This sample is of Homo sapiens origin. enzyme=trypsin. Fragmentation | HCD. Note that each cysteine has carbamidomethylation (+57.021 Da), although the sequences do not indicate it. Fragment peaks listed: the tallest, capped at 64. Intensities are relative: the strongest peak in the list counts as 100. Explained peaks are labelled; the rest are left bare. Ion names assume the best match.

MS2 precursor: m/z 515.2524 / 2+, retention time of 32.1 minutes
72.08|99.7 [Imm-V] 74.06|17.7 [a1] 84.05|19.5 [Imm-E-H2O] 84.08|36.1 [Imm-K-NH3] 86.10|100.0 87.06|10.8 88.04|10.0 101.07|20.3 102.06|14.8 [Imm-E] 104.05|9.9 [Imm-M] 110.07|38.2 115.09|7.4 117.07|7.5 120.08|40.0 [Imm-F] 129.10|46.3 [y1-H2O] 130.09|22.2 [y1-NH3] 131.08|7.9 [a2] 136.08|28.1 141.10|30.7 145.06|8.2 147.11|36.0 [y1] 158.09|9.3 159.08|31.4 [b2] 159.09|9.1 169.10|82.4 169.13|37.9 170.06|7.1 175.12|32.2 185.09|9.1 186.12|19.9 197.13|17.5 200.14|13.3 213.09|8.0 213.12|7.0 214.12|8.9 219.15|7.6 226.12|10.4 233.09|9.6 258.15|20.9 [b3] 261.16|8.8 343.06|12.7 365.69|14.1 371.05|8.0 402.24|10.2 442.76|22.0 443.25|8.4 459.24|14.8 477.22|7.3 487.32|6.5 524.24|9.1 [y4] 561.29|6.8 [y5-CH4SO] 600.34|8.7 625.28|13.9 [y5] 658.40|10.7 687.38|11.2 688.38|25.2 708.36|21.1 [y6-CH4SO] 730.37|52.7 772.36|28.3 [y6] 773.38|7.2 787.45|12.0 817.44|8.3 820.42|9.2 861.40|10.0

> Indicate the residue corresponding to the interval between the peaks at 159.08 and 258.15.
The match is valine (V): gap 99.07, residue mass 99.07.

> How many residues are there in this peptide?
9 residues.

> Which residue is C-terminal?
K, that is, lysine.

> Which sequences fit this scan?
TGVFTTM[Oxidation]EK - firm